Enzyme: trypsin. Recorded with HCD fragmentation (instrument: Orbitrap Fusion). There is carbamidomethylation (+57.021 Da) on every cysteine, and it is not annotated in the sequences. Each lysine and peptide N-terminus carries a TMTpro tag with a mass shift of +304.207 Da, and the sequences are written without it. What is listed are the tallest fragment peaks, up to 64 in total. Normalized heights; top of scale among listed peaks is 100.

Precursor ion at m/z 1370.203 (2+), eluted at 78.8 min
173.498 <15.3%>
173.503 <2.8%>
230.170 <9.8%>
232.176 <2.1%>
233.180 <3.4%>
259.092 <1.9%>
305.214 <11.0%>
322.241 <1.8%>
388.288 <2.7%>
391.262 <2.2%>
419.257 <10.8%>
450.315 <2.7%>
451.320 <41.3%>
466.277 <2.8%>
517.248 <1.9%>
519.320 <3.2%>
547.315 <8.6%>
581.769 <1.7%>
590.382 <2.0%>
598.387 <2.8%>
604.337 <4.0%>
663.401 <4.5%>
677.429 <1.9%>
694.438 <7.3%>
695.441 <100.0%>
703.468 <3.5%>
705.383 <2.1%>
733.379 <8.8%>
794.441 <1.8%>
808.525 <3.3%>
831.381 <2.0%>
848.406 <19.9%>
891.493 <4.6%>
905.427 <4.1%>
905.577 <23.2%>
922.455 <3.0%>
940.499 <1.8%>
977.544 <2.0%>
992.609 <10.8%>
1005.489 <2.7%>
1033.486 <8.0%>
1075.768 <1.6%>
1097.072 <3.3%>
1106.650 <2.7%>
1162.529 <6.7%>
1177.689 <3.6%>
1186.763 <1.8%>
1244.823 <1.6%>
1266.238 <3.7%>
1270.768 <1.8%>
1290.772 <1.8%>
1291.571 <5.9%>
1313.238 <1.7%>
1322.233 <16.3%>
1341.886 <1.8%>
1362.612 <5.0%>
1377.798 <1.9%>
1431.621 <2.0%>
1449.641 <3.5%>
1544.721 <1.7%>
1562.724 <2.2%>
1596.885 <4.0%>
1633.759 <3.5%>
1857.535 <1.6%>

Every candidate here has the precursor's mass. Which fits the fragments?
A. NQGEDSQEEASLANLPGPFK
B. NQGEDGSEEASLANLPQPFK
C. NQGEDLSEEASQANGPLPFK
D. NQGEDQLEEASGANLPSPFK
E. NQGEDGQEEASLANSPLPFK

Final answer: E, NQGEDGQEEASLANSPLPFK. Count of matched b and y ions: 9 for A, 10 for B, 11 for C, 14 for D and 23 for E.

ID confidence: 99%
Peaks accounted for:
  259.092 int(EE)
  305.214 cleaved tag
  391.262 a1
  419.257 b1
  451.320 y1
  519.320 a2
  547.315 b2
  598.387 y2
  604.337 b3
  677.429 y3-H2O
  695.441 y3
  705.383 a4
  733.379 b4
  808.525 y4
  831.381 b5-NH3
  848.406 b5
  905.427 b6
  905.577 y5
  992.609 y6
  1005.489 a7
  1033.486 b7
  1106.650 y7
  1162.529 b8
  1177.689 y8
  1290.772 y9
  1291.571 b9
  1362.612 b10
  1377.798 y10
  1431.621 b11-H2O
  1449.641 b11
  1544.721 b12-H2O
  1562.724 b12
  1633.759 b13